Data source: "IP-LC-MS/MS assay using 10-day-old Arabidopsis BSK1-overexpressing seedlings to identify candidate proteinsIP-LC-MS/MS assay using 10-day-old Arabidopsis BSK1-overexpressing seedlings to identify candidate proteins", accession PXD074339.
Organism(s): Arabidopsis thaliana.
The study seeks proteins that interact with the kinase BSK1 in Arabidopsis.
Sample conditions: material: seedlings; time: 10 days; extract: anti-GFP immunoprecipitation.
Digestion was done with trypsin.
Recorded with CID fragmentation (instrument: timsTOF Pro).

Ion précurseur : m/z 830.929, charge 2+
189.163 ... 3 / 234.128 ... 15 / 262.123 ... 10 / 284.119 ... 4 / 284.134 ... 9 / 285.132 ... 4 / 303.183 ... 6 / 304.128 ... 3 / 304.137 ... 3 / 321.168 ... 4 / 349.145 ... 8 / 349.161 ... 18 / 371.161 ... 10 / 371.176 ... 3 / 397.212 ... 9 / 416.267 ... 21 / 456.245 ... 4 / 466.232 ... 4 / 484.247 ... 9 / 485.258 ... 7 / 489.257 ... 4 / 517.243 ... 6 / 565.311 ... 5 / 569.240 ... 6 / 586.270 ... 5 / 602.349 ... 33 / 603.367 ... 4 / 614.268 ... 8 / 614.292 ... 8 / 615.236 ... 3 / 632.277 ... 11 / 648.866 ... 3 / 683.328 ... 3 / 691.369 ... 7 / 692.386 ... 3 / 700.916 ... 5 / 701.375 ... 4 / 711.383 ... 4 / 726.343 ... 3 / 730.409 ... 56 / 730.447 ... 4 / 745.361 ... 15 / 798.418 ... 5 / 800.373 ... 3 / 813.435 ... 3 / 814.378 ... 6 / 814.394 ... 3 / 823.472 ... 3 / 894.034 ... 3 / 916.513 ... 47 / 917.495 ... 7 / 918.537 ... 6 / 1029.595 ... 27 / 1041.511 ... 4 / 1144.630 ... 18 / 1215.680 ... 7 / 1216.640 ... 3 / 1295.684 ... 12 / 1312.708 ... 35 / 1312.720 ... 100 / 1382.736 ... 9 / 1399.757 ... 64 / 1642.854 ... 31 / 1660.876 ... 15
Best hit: (+57.02)-GFSPADISVQWLQR, 70%; or something unlisted, 30%
Precursor neutral mass: 1659.843 Da
Annotation:
189.163 ... 3 = unknown / 234.128 ... 15 = a2 / 262.123 ... 10 = b2 / 284.119 ... 4 = unknown / 284.134 ... 9 = unknown / 285.132 ... 4 = unknown / 303.183 ... 6 = y2 / 304.128 ... 3 = unknown / 304.137 ... 3 = unknown / 321.168 ... 4 = unknown / 349.145 ... 8 = unknown / 349.161 ... 18 = b3 / 371.161 ... 10 = internal SPAD / 371.176 ... 3 = unknown / 397.212 ... 9 = internal PADI / 416.267 ... 21 = y3 / 456.245 ... 4 = unknown / 466.232 ... 4 = unknown / 484.247 ... 9 = internal PADIS / 485.258 ... 7 = unknown / 489.257 ... 4 = unknown / 517.243 ... 6 = b5 / 565.311 ... 5 = unknown / 569.240 ... 6 = unknown / 586.270 ... 5 = unknown / 602.349 ... 33 = y4 / 603.367 ... 4 = unknown / 614.268 ... 8 = b6-H2O / 614.292 ... 8 = unknown / 615.236 ... 3 = unknown / 632.277 ... 11 = b6 / 648.866 ... 3 = unknown / 683.328 ... 3 = unknown / 691.369 ... 7 = y12-H2O²⁺ / 692.386 ... 3 = unknown / 700.916 ... 5 = unknown / 701.375 ... 4 = unknown / 711.383 ... 4 = unknown / 726.343 ... 3 = unknown / 730.409 ... 56 = y5 / 730.447 ... 4 = unknown / 745.361 ... 15 = b7 / 798.418 ... 5 = unknown / 800.373 ... 3 = unknown / 813.435 ... 3 = unknown / 814.378 ... 6 = b8-H2O / 814.394 ... 3 = unknown / 823.472 ... 3 = unknown / 894.034 ... 3 = unknown / 916.513 ... 47 = y7 / 917.495 ... 7 = unknown / 918.537 ... 6 = unknown / 1029.595 ... 27 = y8 / 1041.511 ... 4 = b10-H2O / 1144.630 ... 18 = y9 / 1215.680 ... 7 = y10 / 1216.640 ... 3 = unknown / 1295.684 ... 12 = y11-NH3 / 1312.708 ... 35 = y11 / 1312.720 ... 100 = unknown / 1382.736 ... 9 = y12-NH3 / 1399.757 ... 64 = y12 / 1642.854 ... 31 = unknown / 1660.876 ... 15 = precursor